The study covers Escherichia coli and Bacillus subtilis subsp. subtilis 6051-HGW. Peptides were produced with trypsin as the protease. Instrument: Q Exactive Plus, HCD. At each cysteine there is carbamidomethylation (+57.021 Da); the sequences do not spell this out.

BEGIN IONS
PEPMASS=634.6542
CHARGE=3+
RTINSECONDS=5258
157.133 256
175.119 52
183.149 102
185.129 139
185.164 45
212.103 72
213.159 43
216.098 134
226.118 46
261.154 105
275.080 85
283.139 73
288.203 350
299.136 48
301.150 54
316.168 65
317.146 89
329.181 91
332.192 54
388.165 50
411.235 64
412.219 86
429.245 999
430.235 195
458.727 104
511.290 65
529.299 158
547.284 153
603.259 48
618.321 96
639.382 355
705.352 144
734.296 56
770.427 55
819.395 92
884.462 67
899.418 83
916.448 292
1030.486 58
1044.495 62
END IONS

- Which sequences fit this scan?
  AIMASDLGLNPNSAGSDIR, probability 90%

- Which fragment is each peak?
  157.133: a2, 175.119: y1, 185.129: b2, 216.098: internal SAG, 288.203: y2, 299.136: internal PNS, 301.150: y6-17^2+, 316.168: b3, 458.727: y9^2+, 547.284: y5, 618.321: y6, 705.352: y7, 819.395: y8, 899.418: y9-17, 916.448: y9, 1030.486: y10
Probable co-eluting peptide: TSQLVSQICNMPIPANK/3 at m/z 634.32, with 261.154: y2, 317.146: b3, 332.192: y3, 429.245: y4, 529.299: b5, 639.382: y6, 770.427: y7, 884.462: y8, 1044.495: y9